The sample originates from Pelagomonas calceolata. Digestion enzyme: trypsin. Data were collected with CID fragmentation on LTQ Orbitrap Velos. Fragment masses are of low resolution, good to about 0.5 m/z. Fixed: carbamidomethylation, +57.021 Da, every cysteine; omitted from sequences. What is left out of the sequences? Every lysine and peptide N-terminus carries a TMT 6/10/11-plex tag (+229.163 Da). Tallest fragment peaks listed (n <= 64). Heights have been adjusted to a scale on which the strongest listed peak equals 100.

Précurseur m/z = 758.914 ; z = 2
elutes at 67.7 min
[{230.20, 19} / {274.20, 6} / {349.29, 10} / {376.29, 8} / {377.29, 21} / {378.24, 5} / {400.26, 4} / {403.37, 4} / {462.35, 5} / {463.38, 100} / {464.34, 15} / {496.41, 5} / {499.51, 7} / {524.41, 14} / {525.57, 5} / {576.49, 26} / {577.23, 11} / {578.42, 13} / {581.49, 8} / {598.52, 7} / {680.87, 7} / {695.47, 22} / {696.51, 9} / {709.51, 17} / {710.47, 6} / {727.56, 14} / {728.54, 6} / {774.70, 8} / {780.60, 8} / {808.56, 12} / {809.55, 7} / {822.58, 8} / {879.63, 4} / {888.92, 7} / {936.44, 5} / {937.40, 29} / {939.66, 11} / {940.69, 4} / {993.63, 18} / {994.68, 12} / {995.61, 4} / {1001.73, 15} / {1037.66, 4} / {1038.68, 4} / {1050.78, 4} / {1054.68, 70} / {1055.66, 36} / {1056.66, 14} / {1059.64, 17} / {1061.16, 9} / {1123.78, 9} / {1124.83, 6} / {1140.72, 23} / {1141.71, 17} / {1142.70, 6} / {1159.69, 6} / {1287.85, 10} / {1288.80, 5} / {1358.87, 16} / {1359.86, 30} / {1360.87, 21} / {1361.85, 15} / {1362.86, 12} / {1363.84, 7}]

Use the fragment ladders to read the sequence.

For the precursor at m/z 758.914 in charge state 2+, the neutral mass is 1515.813 Da.

Stepping through the y ions from the C-terminus, beginning from water plus a proton (19.018):
y1 376.29: +357.27 = K(+229.16)
y2 463.38: +87.09 = S
y3 578.42: +115.04 = D
y4 709.51: +131.09 = M
y5 822.58: +113.07 = L/I
y7 993.63: +171.05 = possibly G + N
y8 1140.72: +147.09 = F
Gap between the last y ion and the whole peptide (MH+): 376.10 = F with the terminal +229.16

b ions read from the N-terminal end; the starting point is a proton (1.007):
b1 377.29: +376.28 = F with the terminal +229.16
b2 524.41: +147.12 = F
b3 581.49: +57.08 = G
b4 695.47: +113.98 = N
b5 808.56: +113.09 = L/I
b6 939.66: +131.10 = M
b7 1054.68: +115.02 = D
From the last b ion to the whole peptide (MH+ - H2O): 444.13 = possibly K(+229.16) + S

The sequence assigned to this spectrum is FFGNLMDSK, and its computed mass is 1515.816 Da. The steps do not tell L from I, so the letters chosen there are not shown by the ladders.

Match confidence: 99%
Peak labels: 376.29 = y1 +K, 463.38 = y2 +S, 578.42 = y3 +D, 709.51 = y4 +M, 822.58 = y5 +L, 993.63 = y7 +GN, 1140.72 = y8 +F, 377.29 = b1 +F, 524.41 = b2 +F, 581.49 = b3 +G, 695.47 = b4 +N, 808.56 = b5 +L, 939.66 = b6 +M, 1054.68 = b7 +D, 1037.66 = b7-NH3, 349.29 = a1, 496.41 = a2, 780.60 = a5, 378.24 = b1+i, 464.34 = y2+i, 525.57 = b2+i, 696.51 = b4+i, 710.47 = y4+i, 809.55 = b5+i, 940.69 = b6+i, 994.68 = y7+i, 1055.66 = b7+i